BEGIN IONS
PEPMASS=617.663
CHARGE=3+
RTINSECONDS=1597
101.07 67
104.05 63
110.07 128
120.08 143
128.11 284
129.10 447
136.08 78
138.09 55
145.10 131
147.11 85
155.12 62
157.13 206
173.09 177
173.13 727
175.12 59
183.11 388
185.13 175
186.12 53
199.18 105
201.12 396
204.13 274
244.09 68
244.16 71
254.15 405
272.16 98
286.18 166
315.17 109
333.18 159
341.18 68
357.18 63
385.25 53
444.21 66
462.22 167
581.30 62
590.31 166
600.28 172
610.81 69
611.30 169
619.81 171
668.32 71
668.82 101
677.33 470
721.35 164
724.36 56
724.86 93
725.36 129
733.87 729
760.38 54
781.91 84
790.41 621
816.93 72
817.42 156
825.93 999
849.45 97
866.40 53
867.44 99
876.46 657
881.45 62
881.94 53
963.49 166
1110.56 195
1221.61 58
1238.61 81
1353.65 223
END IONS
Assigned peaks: y1+ (147.11) | y2+ (204.13) | y3+ (333.18) | y4+ (462.22) | y5+ (590.31) | y6+ (721.35) | y7+ (849.45) | y8+ (963.49) | y9+ (1110.56) | y10+ (1238.61) | y10++ (619.81) | y11+ (1353.65) | y11++ (677.33) | y12++ (733.87) | y13++ (790.41) | y14++ (825.93) | y15++ (876.46) | b2+ (201.12) | b3+ (272.16) | b4+ (385.25) | y1-H2O+ (129.10) | y2-H2O+ (186.12) | y3-H2O+ (315.17) | y4-H2O+ (444.21) | y10-H2O++ (610.81) | y10-NH3++ (611.30) | y11-H2O++ (668.32) | y12-H2O++ (724.86) | y12-NH3++ (725.36) | y14-H2O++ (816.93) | y14-NH3++ (817.42) | y15-H2O++ (867.44) | b2-H2O+ (183.11) | b3-H2O+ (254.15) | a2+ (173.13) | TA-CO internal (145.10) | AL-CO internal (157.13) | TA internal (173.09) | AL internal (185.13) | DQ internal (244.09) | TAL internal (286.18) | IDQ internal (357.18) | Imm-Q (101.07) | Imm-M (104.05) | Imm-F (120.08) | y11-H2O++ isotope (668.82)
Possible sequences:
  VTALIDQFNKMKEEGK, 99%
Modified residues: none
Elemental formula: C81H135N21O26S
Theoretical neutral mass: 1849.9608 Da
Matched intensity: 87%
Bond coverage: 15 of 15
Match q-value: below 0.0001
Source protein: Tetratricopeptide TPR_2 repeat protein (Amuc_0544, B2UP12)
Location: 321-336
Measured neutral mass: 1849.967 Da
Order taken from the database: none

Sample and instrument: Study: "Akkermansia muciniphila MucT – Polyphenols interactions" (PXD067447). Species sampled: Akkermansia muciniphila ATCC BAA-835. Sample conditions: strain: MucT (ATCC BAA-835); material: cells; medium: basal medium; treatment: vehicle control; time: 21 h. The proteins underwent trypsin digestion. For these measurements the instrument was Orbitrap Exploris 480 and fragmentation was done by HCD.